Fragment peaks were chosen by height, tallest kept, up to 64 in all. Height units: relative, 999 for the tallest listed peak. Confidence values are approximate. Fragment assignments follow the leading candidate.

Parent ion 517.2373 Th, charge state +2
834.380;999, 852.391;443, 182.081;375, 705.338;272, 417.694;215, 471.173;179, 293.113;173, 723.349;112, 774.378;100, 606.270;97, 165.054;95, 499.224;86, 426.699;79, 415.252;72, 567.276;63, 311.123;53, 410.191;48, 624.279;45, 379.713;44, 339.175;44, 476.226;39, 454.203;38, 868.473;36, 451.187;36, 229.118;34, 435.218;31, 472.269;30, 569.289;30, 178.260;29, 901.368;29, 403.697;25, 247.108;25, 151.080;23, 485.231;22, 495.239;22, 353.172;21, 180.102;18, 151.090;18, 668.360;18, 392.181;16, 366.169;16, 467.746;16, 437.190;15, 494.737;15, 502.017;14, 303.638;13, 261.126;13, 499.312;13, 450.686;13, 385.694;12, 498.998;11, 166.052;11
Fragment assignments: 182.081 -> y1 +Y; 311.123 -> y2 +E; 410.191 -> y3 +V; 624.279 -> b5; 723.349 -> b6 +V; 852.391 -> b7 +E; 426.699 -> b7²⁺; 293.113 -> y2-H2O; 392.181 -> y3-H2O; 606.270 -> b5-H2O; 303.638 -> b5-H2O²⁺; 705.338 -> b6-H2O; 353.172 -> b6-H2O²⁺; 834.380 -> b7-H2O; 417.694 -> b7-H2O²⁺; 229.118 -> int VE; 261.126 -> int LM[+15.9949]; 495.239 -> int PHLM[+15.9949]
Interpretation: EPHLM[+15.9949]VEY
Estimated confidence: probable, 90%
Chemical formula: C46H68N10O15S; Calculated mass: 1032.4586 Da; Precursor mass error: +1.4 ppm; Explained intensity: 71%; Backbone bonds with an ion: 3 of 7; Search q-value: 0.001; Source protein: Proteasome maturation protein (POMP, Q9Y244); Residues: 129-136; Taxon: Homo sapiens

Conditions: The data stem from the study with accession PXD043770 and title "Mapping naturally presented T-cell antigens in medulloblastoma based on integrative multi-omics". Sample species: Homo sapiens. Sample details: material: brain tumor tissue; clinical group: medulloblastoma; extract: HLA class I immunoprecipitation (W6/32). Protease digestion: not performed. The peptide ions were fragmented by CID; the mass spectrometer was Orbitrap Fusion Lumos.